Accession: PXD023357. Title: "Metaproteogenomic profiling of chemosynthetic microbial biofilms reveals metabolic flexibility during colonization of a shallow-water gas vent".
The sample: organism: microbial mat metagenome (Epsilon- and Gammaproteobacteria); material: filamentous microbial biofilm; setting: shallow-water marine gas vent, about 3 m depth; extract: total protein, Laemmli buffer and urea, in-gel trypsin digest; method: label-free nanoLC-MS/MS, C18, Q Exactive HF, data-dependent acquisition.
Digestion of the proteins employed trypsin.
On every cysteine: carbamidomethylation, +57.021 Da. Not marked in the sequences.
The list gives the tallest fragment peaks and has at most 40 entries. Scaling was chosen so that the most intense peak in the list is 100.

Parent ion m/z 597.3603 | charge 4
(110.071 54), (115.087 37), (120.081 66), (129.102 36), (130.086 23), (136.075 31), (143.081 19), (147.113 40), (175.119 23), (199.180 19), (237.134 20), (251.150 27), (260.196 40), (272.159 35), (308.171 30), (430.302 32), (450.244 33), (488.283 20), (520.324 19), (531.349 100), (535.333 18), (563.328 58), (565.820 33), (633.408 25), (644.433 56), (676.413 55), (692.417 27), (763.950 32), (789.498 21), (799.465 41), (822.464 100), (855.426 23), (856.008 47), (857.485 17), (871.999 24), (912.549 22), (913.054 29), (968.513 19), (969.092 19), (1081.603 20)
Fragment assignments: {"immonium H": 110.071, "a2": 115.087, "y1-H2O": 129.102, "y1-NH3": 130.086, "b2": 143.081, "y1": 147.113, "int(IH)": 251.150, "y2": 260.196, "int(ITG)": 272.159, "int(GIH)": 308.171, "y4": 430.302, "b5": 450.244, "y5": 531.349, "a6": 535.333, "b6": 563.328, "y6": 644.433, "b7": 676.413, "y14++": 763.950, "b8": 789.498, "y15++": 799.465, "b16++": 822.464, "y16++": 856.008, "b17++": 871.999, "y17++": 912.549, "y17++ iso1": 913.054, "y18++": 969.092}
Best match: AAGIHLILATQRPSVDVITGLIK
Certainty: about even, 50%
Alternatives: AAGLHLILATQRPSVDVITGLIK (about even, 50%)
The sequence fits with Ile and with Leu.
Observed mass: 2385.412 Da